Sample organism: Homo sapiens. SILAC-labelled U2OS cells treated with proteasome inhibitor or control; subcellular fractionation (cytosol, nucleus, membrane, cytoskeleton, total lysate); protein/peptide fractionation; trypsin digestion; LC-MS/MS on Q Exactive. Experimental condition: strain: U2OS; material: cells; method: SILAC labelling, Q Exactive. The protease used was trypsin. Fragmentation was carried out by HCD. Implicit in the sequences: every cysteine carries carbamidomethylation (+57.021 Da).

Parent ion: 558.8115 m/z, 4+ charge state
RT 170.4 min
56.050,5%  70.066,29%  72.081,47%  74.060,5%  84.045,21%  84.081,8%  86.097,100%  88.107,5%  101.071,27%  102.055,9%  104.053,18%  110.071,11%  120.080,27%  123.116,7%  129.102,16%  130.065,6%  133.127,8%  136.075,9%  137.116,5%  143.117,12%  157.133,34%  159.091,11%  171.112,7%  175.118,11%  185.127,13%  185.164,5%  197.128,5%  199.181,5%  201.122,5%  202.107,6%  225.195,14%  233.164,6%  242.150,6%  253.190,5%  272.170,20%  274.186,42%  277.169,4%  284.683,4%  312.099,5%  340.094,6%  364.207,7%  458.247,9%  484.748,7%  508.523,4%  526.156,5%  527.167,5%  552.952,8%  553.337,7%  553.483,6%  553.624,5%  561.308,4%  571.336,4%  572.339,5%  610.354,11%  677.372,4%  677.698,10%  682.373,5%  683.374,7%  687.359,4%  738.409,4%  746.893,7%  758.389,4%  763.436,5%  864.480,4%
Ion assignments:
* 175.118 = y1 +R
* 274.186 = y2 +V
* 364.207 = y7++
* 561.308 = y10++ +TRH
* 682.373 = y12++ +IE
* 746.893 = y13++ +E
* 683.374 = y17+++
* 185.127 = b2 +AL
* 157.133 = a2
* 143.117 = GL-CO internal
* 171.112 = GL internal
* 242.150 = LQ internal
* 70.066 = imm(P)
* 72.081 = imm(V)
* 74.060 = imm(T)
* 84.045 = imm(E-H2O)
* 84.081 = imm(K-NH3)
* 86.097 = imm(L/I)
* 101.071 = imm(Q)
* 102.055 = imm(E)
* 110.071 = imm(H)
* 159.091 = imm(W)
First choice: ALQLWKEIETRHPGLADVR (fairly confident)
Modified residues: none
Protein match: Molybdopterin synthase sulfur carrier subunit (MOCS2, O96033)
Measured neutral mass: 2231.217 Da
Order not shown by the fragments: A1-L2, Q3-K6, I8-E9, T10-H12, P13-D17